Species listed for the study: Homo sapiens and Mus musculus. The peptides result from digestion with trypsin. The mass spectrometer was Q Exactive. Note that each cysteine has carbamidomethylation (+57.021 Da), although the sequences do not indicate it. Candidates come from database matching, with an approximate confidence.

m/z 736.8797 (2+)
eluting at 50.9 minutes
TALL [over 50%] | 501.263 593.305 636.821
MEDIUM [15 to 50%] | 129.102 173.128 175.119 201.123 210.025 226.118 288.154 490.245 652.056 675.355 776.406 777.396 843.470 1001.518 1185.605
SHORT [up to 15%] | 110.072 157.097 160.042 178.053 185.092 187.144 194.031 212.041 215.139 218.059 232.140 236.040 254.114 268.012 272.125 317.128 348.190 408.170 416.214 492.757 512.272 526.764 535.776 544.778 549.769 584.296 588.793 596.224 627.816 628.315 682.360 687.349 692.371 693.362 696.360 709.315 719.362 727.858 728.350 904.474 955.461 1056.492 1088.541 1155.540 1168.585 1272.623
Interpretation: SLSPSPQTGKPSMR
Est. probability: 0.99
Not ruled out: none in contention
Formula: C61H105N19O21S; Calculated mass: 1471.7453 Da; Matched intensity: 64%; Backbone bonds with an ion: 10 of 13; Organism: Homo sapiens; Observed mass: 1471.745 Da; Peptide ends: one end was not made by the enzyme; Residues whose order the peaks leave open: P6-Q7, G9-K10, P11-S12
Peak identities: {"175.119": "y1 +R", "490.245": "y4 +PSM", "675.355": "y6 +GK", "776.406": "y7 +T", "1001.518": "y9 +PQ", "501.263": "y9²⁺", "1088.541": "y10 +S", "544.778": "y10²⁺", "1185.605": "y11 +P", "593.305": "y11²⁺", "1272.623": "y12 +S", "636.821": "y12²⁺", "693.362": "y13²⁺ +L", "201.123": "b2 +SL", "288.154": "b3 +S", "584.296": "b12²⁺", "535.776": "y10-H2O²⁺", "1168.585": "y11-NH3", "627.816": "y12-H2O²⁺", "173.128": "a2", "157.097": "internal-SP-CO", "185.092": "internal-SP", "226.118": "internal-PQ", "254.114": "internal-SPS-H2O", "272.125": "internal-SPS", "628.315": "y12-H2O²⁺+i"}